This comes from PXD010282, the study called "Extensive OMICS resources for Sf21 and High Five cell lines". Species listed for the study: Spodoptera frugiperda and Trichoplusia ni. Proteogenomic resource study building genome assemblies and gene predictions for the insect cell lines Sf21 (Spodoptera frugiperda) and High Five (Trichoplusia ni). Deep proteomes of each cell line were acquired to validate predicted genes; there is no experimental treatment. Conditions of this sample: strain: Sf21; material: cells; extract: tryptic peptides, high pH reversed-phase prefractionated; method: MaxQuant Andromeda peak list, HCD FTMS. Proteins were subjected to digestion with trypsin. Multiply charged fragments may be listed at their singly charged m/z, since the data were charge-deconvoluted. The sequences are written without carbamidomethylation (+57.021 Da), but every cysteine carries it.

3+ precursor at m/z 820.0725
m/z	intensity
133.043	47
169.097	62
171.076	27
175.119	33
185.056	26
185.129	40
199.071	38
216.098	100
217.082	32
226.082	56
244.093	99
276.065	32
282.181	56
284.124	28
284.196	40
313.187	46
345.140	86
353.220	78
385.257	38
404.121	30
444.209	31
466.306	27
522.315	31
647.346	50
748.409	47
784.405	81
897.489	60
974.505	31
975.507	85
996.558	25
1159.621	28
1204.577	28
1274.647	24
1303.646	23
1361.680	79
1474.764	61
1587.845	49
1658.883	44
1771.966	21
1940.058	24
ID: NECDPALALLSDYVLHSSANLR
ID confidence: 99%
Chemical formula: C105H168N30O36S
Calculated monoisotopic mass: 2457.1958 Da
Precursor mass error: -0.1 ppm
Intensity explained: 66%
Bond coverage: 15 of 21
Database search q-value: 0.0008
Protein match: 26S proteasome non-ATPase regulatory subunit 2 (LOC118269022, A0A2H1VIA1)
Taxon: Spodoptera frugiperda
Precursor neutral mass: 2457.196 Da
Order not shown by the fragments: N1-E2, P5-A6, S17-L21
Peaks accounted for:
m/z 133.04: Imm-C(cam)
m/z 169.10: int PA
m/z 175.12: y(1)
m/z 185.13: int AL
m/z 216.10: a(2)
m/z 226.08: b(2)-H2O
m/z 244.09: b(2)
m/z 276.07: int CD
m/z 282.18: int PAL
m/z 284.12: int DPA
m/z 353.22: int PALA
m/z 404.12: b(3)
m/z 647.35: y(6)
m/z 784.41: y(7)
m/z 897.49: y(8)
m/z 996.56: y(9)
m/z 1159.62: y(10)
m/z 1274.65: y(11)
m/z 1361.68: y(12)
m/z 1474.76: y(13)
m/z 1587.85: y(14)
m/z 1658.88: y(15)
m/z 1771.97: y(16)
m/z 1940.06: y(18)